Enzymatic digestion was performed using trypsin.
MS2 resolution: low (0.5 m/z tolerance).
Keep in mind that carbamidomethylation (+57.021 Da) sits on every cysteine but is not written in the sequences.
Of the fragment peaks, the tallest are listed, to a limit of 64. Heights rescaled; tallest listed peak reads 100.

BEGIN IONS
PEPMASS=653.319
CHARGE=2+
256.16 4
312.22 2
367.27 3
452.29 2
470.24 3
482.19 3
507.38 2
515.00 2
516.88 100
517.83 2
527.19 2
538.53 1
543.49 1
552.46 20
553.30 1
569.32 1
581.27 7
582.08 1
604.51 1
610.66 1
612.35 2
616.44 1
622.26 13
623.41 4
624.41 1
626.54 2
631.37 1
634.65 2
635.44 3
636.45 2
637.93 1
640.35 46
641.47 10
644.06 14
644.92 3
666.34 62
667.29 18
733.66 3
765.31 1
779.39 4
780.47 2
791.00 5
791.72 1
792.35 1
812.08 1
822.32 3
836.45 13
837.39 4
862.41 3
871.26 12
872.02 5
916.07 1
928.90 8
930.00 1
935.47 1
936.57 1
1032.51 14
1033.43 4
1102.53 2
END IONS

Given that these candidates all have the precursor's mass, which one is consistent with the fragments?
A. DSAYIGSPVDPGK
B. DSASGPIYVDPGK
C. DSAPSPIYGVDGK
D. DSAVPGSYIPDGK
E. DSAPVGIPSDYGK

DSAPVGIPSDYGK, labeled E. Series b and y, matched ions: 7 for A, 7 for B, 6 for C, 8 for D and 14 for E.

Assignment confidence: 0.99
Fragment ions:
| m/z | ion |
|---|---|
| 256.16 | b3-H2O |
| 367.27 | y3 |
| 452.29 | b5-H2O |
| 470.24 | b5 |
| 482.19 | y4 |
| 516.88 | y10++ |
| 527.19 | b6 |
| 552.46 | y11++ |
| 622.26 | b7-H2O |
| 623.41 | b7-H2O iso1 |
| 640.35 | b7 |
| 641.47 | b7 iso1 |
| 644.06 | precursor-H2O++ |
| 666.34 | y6 |
| 667.29 | y6 iso1 |
| 779.39 | y7 |
| 780.47 | y7 iso1 |
| 836.45 | y8 |
| 837.39 | y8 iso1 |
| 1032.51 | y10 |
| 1033.43 | y10 iso1 |
| 1102.53 | b11 |